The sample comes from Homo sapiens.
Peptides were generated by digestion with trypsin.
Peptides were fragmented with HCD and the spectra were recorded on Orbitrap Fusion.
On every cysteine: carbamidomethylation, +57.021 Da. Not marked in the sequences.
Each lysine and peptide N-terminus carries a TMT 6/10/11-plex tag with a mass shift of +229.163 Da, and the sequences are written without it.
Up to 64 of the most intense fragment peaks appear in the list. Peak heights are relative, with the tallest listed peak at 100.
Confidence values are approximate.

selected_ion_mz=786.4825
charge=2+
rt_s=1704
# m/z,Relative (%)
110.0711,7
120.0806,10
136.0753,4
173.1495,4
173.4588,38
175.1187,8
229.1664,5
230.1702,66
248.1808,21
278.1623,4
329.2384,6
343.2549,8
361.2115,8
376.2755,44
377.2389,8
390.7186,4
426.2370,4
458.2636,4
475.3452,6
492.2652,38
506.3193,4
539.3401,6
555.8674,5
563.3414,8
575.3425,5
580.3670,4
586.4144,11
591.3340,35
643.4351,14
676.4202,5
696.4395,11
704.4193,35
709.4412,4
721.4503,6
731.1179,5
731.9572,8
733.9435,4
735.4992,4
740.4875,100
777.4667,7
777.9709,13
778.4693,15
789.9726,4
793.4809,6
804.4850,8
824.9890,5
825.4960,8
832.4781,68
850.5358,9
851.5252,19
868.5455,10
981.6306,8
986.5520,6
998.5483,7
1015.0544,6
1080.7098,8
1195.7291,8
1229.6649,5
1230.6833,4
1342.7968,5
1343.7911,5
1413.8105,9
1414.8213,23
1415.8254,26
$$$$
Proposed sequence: FN(+0.98)VIQPGPIK [99%]
Mods: deamidation on N2; Formula: C69[13C]8H124N14[15N]2O18; Calculated mass: 1570.9489 Da; Matched intensity: 62%; Backbone bonds with an ion: 8 of 9; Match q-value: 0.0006; Order not fixed by the main ion series: P8-I9
Annotation: 120.08 immonium F | 230.17 cleaved tag | 376.28 y1 | 377.24 b1 | 492.27 b2 | 563.34 a3 | 586.41 y3 | 591.33 b3 | 643.44 y4 | 676.42 a4 | 704.42 b4 | 740.49 y5 | 777.97 prec-NH3++ | 778.47 prec-NH3++ iso1 | 804.49 a5 | 832.48 b5 | 851.53 y6-NH3 | 868.55 y6 | 981.63 y7 | 986.55 b7 | 1195.73 y9